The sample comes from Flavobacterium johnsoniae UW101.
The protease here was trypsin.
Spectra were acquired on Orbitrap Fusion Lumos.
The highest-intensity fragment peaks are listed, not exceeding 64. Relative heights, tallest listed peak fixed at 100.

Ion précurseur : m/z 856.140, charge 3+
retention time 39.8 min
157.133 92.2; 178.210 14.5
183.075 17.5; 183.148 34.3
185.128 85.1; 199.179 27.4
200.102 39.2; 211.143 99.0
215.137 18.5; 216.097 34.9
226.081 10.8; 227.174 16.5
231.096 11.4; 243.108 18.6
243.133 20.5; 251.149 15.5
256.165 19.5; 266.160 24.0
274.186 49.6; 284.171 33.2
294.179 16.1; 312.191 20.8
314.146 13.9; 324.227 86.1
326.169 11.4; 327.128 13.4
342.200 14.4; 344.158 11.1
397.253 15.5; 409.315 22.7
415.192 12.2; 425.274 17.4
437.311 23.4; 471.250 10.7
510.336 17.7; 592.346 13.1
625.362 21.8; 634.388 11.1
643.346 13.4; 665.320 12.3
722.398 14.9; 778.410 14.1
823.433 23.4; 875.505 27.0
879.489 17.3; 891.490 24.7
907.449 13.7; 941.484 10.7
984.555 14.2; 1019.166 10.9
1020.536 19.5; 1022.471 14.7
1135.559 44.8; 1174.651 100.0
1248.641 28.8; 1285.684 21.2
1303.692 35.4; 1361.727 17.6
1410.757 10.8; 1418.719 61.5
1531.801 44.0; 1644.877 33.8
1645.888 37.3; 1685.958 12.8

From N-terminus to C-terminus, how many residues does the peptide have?
23 amino acid residues.

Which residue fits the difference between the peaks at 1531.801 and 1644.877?
The peaks are 113.076 apart, matching leucine or isoleucine (L/I) with residue mass 113.084.

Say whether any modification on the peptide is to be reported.
No, there is none to report.

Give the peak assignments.
284.171 y2 | 397.253 y3 | 510.336 y4 | 625.362 y5 | 875.505 y7 | 1174.651 y10 | 1303.692 y11 | 1418.719 y12 | 1531.801 y13 | 1644.877 y14 | 879.489 y15^2 | 984.555 y17^2 | 185.128 b2 | 256.165 b3 | 266.160 y2-H2O | 1285.684 y11-H2O | 643.346 y11-H2O^2 | 1020.536 b19-NH3^2 | 157.133 a2 | 294.179 internal TPL-H2O | 312.191 internal TPL | 314.146 internal AQN | 324.227 internal PLI | 342.200 internal ILD | 415.192 internal AQNT | 425.274 internal TPLI | 437.311 internal PLII | 665.320 internal PTTHLD | 1645.888 y14 M+1

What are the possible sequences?
ALAQNTPLIILDEPTTHLDLLHK, 99%

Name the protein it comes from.
ABC transporter related (Fjoh_0080, A5FNV0), residues 158 to 180.

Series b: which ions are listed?
b2 and b3.

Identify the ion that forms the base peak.
The annotation at m/z 1174.651 is y10, which stands for the last 10 residues (PTTHLDLLHK), charge 1+.